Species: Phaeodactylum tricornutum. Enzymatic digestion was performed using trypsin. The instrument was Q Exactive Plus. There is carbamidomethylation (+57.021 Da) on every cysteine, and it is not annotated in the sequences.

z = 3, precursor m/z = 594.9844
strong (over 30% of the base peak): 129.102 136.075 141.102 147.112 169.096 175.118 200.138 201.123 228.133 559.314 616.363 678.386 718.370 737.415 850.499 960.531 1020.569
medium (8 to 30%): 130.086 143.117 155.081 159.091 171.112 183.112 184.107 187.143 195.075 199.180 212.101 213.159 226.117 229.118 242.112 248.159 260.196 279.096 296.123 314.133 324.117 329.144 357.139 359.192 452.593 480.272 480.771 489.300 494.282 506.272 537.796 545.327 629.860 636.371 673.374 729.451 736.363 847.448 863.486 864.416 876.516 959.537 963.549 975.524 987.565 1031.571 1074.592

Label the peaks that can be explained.
- 147.112: y1
- 248.159: y2
- 489.300: y4
- 636.371: y5
- 737.415: y6
- 850.499: y7
- 987.565: y8
- 494.282: y8++
- 1074.592: y9
- 537.796: y9++
- 629.860: y11++
- 678.386: y12++
- 212.101: b2
- 129.102: y1-H2O
- 130.086: y1-NH3
- 359.192: y3-NH3
- 195.075: b2-NH3
- 296.123: b3-NH3
- 184.107: a2
- 314.133: internal-PTD
- 506.272: internal-PALSH

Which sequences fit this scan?
- NPTDPALSHLTFLQTK - secure, 99%